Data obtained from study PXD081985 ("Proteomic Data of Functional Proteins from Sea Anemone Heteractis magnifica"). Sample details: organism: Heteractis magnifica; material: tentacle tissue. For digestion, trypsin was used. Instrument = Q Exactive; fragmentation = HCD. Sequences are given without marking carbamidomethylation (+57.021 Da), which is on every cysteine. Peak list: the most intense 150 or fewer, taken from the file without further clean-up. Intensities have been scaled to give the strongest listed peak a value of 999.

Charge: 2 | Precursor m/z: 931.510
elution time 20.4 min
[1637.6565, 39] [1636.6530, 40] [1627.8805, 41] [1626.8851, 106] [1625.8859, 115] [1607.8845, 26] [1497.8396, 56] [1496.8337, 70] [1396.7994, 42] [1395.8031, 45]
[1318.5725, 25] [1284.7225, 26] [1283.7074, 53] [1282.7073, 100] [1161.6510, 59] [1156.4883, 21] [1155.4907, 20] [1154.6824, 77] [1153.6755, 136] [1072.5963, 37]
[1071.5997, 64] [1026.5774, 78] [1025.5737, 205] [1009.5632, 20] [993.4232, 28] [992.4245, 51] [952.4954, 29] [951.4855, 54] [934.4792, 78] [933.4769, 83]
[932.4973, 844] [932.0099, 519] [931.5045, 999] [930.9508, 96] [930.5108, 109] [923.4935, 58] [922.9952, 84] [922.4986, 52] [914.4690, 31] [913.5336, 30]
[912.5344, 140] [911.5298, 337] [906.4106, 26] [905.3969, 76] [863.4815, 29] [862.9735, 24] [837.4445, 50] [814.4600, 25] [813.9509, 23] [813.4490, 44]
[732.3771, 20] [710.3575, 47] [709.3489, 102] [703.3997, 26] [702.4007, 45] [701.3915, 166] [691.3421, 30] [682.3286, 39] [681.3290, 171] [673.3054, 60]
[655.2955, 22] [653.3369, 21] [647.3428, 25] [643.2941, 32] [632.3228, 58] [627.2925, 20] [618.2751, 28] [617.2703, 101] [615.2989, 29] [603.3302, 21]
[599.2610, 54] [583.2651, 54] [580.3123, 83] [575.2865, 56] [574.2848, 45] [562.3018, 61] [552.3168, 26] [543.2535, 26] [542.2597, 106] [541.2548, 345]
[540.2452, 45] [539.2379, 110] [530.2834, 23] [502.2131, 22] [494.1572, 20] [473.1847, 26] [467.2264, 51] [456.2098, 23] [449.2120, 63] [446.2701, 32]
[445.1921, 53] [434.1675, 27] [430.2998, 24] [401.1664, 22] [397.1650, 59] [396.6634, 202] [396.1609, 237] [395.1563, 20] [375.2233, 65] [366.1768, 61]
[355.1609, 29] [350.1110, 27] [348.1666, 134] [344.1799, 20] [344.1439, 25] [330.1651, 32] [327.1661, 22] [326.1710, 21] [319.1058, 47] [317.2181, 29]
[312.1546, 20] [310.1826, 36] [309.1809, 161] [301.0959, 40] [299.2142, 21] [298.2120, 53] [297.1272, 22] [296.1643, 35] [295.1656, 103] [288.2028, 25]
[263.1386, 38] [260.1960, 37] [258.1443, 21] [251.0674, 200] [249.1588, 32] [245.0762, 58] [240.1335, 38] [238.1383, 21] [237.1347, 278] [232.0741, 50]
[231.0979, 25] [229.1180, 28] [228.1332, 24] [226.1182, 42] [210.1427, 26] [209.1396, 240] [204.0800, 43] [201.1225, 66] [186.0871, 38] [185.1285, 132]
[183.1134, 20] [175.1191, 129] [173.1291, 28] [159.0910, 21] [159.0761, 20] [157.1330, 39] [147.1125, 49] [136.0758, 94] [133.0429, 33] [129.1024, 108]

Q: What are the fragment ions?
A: y1 175.1191, y2 288.2028, y4 446.2701, y7 701.3915, y9 911.5298, y10 1025.5737, y11 1153.6755, y12 1282.7073, y13 1395.8031, y14 1496.8337, y15 1625.8859, y15^2+ 813.4490, y16^2+ 862.9735, b2 237.1347, b3 366.1768, b4 467.2264, b5 580.3123, b6 709.3489, b7 837.4445, b8 951.4855, y15-H2O 1607.8845, b3-H2O 348.1666, b4-H2O 449.2120, b5-H2O 562.3018, b6-H2O 691.3421, b8-H2O 933.4769, a2 209.1396, a5 552.3168, a8 923.4935, parent-H2O^2+ 922.4986, parent-NH3^2+ 922.9952, parent^2+ 931.5045, int. SA 159.0761, int. VE-CO 201.1225, int. VE 229.1180, int. ET 231.0979, int. EK-H2O 240.1335, int. EK 258.1443, int. VET-H2O 312.1546, int. ETL-H2O 326.1710, int. VET 330.1651, int. ETL 344.1799, a2 isotope 210.1427, b2 isotope 238.1383, y7 isotope 702.4007, y7 2nd isotope 703.3997, b6 isotope 710.3575, y15^2+ isotope 813.9509, y15^2+ 2nd isotope 814.4600, y16^2+ isotope 863.4815, y9 isotope 912.5344, y9 2nd isotope 913.5336, parent^2+ isotope 932.0099, b8-H2O isotope 934.4792, b8 isotope 952.4954, y10 isotope 1026.5774, y11 isotope 1154.6824, y12 isotope 1283.7074, y13 isotope 1396.7994, y14 isotope 1497.8396, y15 isotope 1626.8851, y15 2nd isotope 1627.8805

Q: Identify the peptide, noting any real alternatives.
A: HVETLEKNPLPSAGTLR
Posterior probability: 0.99